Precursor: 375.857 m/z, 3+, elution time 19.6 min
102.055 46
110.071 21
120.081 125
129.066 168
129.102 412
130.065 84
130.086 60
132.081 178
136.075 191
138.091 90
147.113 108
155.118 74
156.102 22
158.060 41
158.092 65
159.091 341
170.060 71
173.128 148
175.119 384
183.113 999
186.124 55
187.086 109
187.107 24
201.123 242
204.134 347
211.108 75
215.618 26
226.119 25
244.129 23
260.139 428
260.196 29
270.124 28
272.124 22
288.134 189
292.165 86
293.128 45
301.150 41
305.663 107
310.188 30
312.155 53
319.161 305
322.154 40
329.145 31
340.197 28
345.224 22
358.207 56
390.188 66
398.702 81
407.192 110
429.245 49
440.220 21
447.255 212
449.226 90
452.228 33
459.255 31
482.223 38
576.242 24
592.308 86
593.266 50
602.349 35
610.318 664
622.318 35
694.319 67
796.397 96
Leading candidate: EVTWYKDGK (confidence 99%)
PTMs: none
Explained intensity: 59%
Residues the ladder does not order: E1-V2
Peak labels:
mz,ion
147.113,y1 +K
204.134,y2 +G
319.161,y3 +D
447.255,y4 +K
610.318,y5 +Y
305.663,y5++
796.397,y6 +W
398.702,y6++
449.226,y7++ +T
129.102,y1-H2O
130.086,y1-NH3
186.124,y2-H2O
187.107,y2-NH3
301.150,y3-H2O
429.245,y4-H2O
215.618,y4-NH3++
592.308,y5-H2O
390.188,y6-NH3++
440.220,y7-H2O++
211.108,b2-H2O
312.155,b3-H2O
102.055,a1
201.123,a2
244.129,KD internal
260.139,TW-CO internal
270.124,TW-H2O internal
288.134,TW internal
292.165,YK internal
407.192,YKD internal
136.075,Imm-Y
159.091,Imm-W

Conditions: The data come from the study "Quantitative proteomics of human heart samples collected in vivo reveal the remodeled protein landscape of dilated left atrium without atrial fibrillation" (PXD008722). Species sampled: Homo sapiens. Experimental condition: material: right atrium biopsy; clinical group: mitral valve regurgitation; fraction: 2. Proteins were digested with trypsin. The instrument in this experiment was Q Exactive; ions were fragmented by HCD.